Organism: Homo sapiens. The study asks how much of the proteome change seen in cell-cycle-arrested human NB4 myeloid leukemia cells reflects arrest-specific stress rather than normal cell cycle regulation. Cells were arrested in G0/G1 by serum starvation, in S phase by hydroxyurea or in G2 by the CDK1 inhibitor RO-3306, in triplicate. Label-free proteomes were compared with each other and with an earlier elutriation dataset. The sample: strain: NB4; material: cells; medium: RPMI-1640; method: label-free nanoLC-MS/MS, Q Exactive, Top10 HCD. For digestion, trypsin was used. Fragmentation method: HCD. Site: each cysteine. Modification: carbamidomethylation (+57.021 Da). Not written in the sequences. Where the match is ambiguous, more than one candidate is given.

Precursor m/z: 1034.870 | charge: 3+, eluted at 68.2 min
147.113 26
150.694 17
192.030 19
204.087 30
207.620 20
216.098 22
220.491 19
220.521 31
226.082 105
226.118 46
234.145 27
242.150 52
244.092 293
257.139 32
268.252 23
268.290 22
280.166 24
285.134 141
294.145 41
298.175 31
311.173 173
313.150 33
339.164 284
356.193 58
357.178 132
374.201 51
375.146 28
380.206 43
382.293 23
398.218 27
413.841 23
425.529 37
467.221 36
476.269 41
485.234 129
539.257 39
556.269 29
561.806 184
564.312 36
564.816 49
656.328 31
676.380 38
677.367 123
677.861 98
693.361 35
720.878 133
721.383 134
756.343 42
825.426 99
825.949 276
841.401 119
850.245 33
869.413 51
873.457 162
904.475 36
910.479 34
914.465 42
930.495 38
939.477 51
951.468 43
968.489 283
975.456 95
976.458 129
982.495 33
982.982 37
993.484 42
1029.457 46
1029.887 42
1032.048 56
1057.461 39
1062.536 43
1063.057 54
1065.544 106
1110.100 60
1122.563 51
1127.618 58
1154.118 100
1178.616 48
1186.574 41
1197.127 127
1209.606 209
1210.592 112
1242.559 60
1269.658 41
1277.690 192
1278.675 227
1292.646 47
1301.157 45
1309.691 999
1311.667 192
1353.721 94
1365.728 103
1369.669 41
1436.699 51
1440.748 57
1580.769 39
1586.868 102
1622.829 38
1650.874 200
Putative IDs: {"ENLQPQSSGVQGQVPISPEPLQRPEM[Oxidation]LK": "very likely"}
Mods: oxidation on M26
Formula: C133H220N38O45S
Calculated mass: 3101.5815 Da
Backbone bonds with an ion: 11 of 27
Protein's organism: Homo sapiens
Order not fixed by the main ion series: E1-N2, P5-Q6, G9-V10, Q11-V14, P15-I16, P18-E19, P20-L27
Explained peaks: 1309.691: y24++ | 244.092: b2 | 339.164: b3-H2O | 825.949: y14++ | 1650.874: y14 | 1277.690: y24-CH4SO++ | 721.383: y12++ isotope | 720.878: y12++ | 357.178: b3 | 485.234: b4 | 1197.127: y22++ | 677.367: y11++ | 226.082: b2-H2O | 1353.721: y11 | 1110.100: y20++ | 356.193: int(NLQ) | 1127.618: y9 | 1440.748: y12 | 1032.048: y18++ | 564.816: y9++ isotope | 1301.157: y24-NH3++ | 930.495: y16-H2O++ | 467.221: b4-H2O | 564.312: y9++ | 313.150: int(PQS) | 298.175: int(PIS) | 556.269: int(PQSSGV) | 147.113: y1 | 280.166: int(PIS-H2O) | 216.098: a2